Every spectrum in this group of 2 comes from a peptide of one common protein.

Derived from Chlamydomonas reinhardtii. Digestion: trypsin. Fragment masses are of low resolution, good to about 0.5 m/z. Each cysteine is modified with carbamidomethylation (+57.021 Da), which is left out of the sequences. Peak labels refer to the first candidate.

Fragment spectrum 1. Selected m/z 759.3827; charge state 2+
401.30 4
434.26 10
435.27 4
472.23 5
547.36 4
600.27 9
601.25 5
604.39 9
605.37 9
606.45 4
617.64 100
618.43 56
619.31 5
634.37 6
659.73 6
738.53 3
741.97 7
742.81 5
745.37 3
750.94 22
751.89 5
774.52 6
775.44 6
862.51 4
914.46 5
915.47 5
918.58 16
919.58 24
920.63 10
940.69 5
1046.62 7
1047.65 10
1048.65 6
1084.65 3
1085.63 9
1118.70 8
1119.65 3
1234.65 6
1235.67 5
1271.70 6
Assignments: 401.30 (b4), 434.26 (y3), 472.23 (b5), 547.36 (y4), 600.27 (b6), 601.25 (b6 iso1), 604.39 (y5), 774.52 (y7), 914.46 (b10), 918.58 (y9), 1046.62 (y10), 1084.65 (b12)
ID: AEEAAQGSGLGLWTK
Conf.: 0.99
Also possible: none

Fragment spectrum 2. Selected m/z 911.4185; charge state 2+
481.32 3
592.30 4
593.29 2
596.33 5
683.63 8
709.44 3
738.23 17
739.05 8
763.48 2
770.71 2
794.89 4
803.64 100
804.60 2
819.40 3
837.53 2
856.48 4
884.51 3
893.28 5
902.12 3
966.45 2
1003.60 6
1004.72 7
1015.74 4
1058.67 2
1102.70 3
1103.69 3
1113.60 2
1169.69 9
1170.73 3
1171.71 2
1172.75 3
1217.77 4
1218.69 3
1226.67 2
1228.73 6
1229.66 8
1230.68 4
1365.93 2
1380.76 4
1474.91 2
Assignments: 481.32 (y4), 596.33 (y5), 709.44 (y6), 803.64 (y13^2+), 819.40 (b7), 856.48 (y7), 966.45 (b8), 1003.60 (y8), 1102.70 (y9), 1113.60 (b9), 1217.77 (y10), 1218.69 (y10 iso1), 1226.67 (b10), 1380.76 (y11)
ID: SEPQYDVFFIDYGNK
Conf.: 0.99
Also possible: none

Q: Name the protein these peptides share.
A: Uncharacterized protein (CHLRE_11g477850v5, A0A2K3D8G2).

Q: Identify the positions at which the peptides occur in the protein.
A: AEEAAQGSGLGLWTK (131-145), SEPQYDVFFIDYGNK (875-889).

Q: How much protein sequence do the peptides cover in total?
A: 30 of 1060 amino acid residues (3%).